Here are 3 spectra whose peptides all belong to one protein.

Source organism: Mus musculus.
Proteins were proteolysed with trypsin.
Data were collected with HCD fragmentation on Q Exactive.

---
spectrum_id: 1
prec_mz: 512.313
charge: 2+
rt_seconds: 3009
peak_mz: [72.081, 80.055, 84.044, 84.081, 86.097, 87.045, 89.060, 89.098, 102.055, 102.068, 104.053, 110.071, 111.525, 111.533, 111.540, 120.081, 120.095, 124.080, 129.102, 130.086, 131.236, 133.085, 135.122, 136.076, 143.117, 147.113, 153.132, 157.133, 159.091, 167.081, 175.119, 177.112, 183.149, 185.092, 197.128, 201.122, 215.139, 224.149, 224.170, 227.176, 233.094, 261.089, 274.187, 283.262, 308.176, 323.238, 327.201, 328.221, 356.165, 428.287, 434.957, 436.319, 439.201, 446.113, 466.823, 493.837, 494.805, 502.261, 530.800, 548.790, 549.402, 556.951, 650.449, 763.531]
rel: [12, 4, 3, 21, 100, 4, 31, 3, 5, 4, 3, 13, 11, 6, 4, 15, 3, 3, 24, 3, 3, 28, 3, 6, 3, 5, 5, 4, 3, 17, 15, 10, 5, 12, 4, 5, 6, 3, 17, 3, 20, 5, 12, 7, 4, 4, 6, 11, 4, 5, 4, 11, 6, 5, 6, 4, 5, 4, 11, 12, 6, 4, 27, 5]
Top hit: EMITLLVAK(+6.02)
P(correct): 99%
Lower-ranked matches: n/a
Identified fragments:
153.13 y1+ +K(+6.02)
224.17 y2+ +A
323.24 y3+ +V
436.32 y4+ +L
549.40 y5+ +L
650.45 y6+ +T
763.53 y7+ +I
261.09 b2+ +EM
135.12 y1-H2O+
356.17 b3-H2O+
102.06 a1+
233.09 a2+
328.22 internal-ITL
72.08 imm. V
84.04 imm. E-H2O
86.10 imm. L/I
104.05 imm. M

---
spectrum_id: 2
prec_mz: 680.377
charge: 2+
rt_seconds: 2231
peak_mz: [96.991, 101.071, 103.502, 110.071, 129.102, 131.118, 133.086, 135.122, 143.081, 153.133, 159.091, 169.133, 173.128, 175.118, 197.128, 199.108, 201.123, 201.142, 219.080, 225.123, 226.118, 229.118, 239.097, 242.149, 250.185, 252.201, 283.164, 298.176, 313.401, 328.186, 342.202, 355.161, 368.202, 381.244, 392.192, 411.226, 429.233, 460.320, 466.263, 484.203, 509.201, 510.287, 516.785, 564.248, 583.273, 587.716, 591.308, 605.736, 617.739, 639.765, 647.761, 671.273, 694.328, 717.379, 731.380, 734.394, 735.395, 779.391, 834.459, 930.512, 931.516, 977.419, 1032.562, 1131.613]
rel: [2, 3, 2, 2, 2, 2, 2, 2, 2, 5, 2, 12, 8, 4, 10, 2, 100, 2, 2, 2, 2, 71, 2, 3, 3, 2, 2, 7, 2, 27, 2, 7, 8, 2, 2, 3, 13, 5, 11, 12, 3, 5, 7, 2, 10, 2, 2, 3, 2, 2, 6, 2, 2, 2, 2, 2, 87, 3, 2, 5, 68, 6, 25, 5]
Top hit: DIVTPVPQEEVK(+6.02)
P(correct): 99%
Lower-ranked matches: n/a
Identified fragments:
153.13 y1+ +K(+6.02)
252.20 y2+ +V
381.24 y3+ +E
510.29 y4+ +E
735.40 y6+ +PQ
368.20 y6++
834.46 y7+ +V
931.52 y8+ +P
466.26 y8++
1032.56 y9+ +T
516.79 y9++
229.12 b2+ +DI
328.19 b3+ +V
429.23 b4+ +T
135.12 y1-H2O+
717.38 y6-H2O+
411.23 b4-H2O+
201.12 a2+
169.13 internal-PV-CO
197.13 internal-PV
199.11 internal-TP
226.12 internal-PQ
298.18 internal-VTP
355.16 internal-PQE
484.20 internal-PQEE
583.27 internal-PQEEV
101.07 imm. Q

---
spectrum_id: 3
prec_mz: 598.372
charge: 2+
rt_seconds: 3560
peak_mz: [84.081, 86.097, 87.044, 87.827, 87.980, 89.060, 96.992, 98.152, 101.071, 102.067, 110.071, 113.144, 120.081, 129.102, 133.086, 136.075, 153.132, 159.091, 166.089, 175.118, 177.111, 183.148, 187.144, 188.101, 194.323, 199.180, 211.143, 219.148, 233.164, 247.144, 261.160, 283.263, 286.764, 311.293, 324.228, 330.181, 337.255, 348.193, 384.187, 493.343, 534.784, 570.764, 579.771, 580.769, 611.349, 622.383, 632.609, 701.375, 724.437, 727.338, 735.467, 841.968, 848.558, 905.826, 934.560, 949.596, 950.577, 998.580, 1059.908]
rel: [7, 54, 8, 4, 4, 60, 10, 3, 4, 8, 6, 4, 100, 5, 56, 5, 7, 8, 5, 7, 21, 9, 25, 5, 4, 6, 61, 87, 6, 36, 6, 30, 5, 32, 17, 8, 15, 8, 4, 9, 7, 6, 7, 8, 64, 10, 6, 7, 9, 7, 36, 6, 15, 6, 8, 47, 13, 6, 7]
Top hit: FVTILEGVLAK(+6.02)
P(correct): 99%
Lower-ranked matches: n/a
Identified fragments:
153.13 y1+ +K(+6.02)
337.26 y3+ +LA
493.34 y5+ +GV
622.38 y6+ +E
735.47 y7+ +L
848.56 y8+ +I
949.60 y9+ +T
247.14 b2+ +FV
348.19 b3+ +T
330.18 b3-H2O+
219.15 a2+
86.10 imm. L/I
120.08 imm. F

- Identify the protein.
  Calcium-dependent secretion activator 1 (Cadps, Q80TJ1).

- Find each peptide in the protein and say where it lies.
  DIVTPVPQEEVK (826-837), EMITLLVAK (1178-1186), FVTILEGVLAK (1187-1197).

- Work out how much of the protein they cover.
  Together they cover 32 out of 1355 residues (2%).